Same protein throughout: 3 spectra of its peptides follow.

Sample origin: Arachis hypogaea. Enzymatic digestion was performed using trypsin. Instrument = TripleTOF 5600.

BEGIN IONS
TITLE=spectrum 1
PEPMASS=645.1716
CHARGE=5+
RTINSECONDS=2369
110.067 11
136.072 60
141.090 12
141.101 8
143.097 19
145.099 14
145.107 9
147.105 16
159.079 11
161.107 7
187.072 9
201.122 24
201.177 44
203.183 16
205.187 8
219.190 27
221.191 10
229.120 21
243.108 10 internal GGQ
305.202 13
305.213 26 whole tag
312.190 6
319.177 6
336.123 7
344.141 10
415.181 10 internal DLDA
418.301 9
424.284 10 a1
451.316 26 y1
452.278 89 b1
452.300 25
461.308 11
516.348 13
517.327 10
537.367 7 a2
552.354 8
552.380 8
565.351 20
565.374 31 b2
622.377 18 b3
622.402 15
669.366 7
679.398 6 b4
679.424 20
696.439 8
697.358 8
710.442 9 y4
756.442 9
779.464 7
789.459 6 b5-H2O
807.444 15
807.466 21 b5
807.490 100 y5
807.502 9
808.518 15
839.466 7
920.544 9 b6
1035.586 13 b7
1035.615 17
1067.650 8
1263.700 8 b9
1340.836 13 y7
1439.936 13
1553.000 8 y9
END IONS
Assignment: [iTRAQ8plex]-FLGGQLDLDADGYIVTK[iTRAQ8plex]PGTTK[iTRAQ8plex]
Estimated confidence: very high, 99%

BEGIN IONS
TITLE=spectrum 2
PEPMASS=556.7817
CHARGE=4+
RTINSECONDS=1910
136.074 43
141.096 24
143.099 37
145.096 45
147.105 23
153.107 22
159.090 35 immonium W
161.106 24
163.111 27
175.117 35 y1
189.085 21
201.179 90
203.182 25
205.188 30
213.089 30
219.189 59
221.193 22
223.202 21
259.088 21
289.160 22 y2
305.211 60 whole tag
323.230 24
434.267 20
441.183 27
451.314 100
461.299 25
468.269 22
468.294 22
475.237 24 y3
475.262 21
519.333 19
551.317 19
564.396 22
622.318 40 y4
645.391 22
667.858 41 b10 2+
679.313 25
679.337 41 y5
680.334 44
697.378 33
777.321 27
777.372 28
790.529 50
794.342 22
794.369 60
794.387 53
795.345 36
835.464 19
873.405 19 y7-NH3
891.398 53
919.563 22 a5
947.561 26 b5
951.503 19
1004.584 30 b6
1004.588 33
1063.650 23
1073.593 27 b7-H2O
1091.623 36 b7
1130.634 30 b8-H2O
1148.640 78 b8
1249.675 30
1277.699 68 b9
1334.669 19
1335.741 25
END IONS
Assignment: [iTRAQ8plex]-RLPFEGSGEGPNGFWNR
Estimated confidence: very high, 99%

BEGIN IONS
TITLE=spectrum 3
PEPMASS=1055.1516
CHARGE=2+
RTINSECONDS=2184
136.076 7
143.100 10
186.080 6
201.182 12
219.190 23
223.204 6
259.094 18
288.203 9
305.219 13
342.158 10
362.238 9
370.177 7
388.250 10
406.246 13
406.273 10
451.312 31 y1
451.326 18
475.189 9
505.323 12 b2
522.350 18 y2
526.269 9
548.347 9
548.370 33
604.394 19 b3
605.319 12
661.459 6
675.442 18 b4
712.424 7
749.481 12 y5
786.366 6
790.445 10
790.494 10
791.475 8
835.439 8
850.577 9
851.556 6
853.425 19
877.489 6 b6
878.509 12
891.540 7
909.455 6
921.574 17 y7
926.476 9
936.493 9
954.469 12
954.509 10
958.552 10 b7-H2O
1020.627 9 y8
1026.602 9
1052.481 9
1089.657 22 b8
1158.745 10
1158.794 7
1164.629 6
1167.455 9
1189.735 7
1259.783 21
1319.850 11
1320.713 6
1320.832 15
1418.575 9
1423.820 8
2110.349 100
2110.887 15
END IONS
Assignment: [iTRAQ8plex]-TVVADSVIVATGAVAK[iTRAQ8plex]
Estimated confidence: very high, 99%

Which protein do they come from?
Thioredoxin reductase (Ahy_Scaffold1g107240, A0A444WV29).

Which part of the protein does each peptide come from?
TVVADSVIVATGAVAK (147-162), RLPFEGSGEGPNGFWNR (163-179), FLGGQLDLDADGYIVTKPGTTK (300-321).

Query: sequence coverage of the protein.
55 of the 370 residues, or 15%.